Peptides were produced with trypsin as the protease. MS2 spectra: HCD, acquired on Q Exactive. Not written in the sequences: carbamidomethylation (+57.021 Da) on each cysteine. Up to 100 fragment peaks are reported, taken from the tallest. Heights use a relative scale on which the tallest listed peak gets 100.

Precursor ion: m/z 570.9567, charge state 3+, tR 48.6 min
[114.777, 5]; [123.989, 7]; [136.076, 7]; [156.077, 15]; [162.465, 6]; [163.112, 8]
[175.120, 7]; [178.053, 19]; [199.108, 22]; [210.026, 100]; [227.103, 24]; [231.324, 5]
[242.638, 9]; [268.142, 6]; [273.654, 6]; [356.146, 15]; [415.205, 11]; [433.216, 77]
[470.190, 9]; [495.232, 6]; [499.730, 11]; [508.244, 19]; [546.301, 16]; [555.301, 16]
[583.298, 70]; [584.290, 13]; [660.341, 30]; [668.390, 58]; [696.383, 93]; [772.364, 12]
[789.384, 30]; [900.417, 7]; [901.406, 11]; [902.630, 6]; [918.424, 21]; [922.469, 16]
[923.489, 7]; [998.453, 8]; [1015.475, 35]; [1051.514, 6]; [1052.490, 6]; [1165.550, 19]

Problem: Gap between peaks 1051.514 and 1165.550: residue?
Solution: Peak-to-peak difference 114.036; matches asparagine (N), residue mass 114.043.

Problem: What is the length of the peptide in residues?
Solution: Its length is 15 residues.

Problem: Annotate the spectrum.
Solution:
- y(1), 175.120
- y(4), 433.216
- y(5), 546.301
- y(5)^2+, 273.654
- y(6), 660.341
- y(7), 789.384
- y(8), 918.424
- y(9), 1015.475
- y(9)^2+, 508.244
- b(2), 268.142
- b(3), 415.205
- b(5), 583.298
- b(6), 696.383
- b(8), 922.469
- b(9), 1051.514
- b(10), 1165.550
- y(7)-NH3, 772.364
- y(8)-H2O, 900.417
- y(8)-NH3, 901.406
- y(9)-NH3, 998.453
- y(9)-NH3^2+, 499.730
- b(4)-NH3, 495.232
- a(5), 555.301
- a(6), 668.390
- internal PE-CO, 199.108
- internal PE, 227.103
- internal PEE, 356.146
- internal PEEN, 470.190

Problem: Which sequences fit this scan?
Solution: [Gln->pyro-Glu]-QRFPALPEENIGNSR
Confidence: secure
Competing matches: none

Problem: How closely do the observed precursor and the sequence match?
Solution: Using the theoretical m/z of 570.9568, one obtains an error of -0.2 ppm.

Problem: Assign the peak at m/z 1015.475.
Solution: m/z 1015.475 represents y(9), namely the last 9 residues (PEENIGNSR), charge 1+.

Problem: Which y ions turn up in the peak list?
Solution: y1, y4, y5, y6, y7, y8 and y9.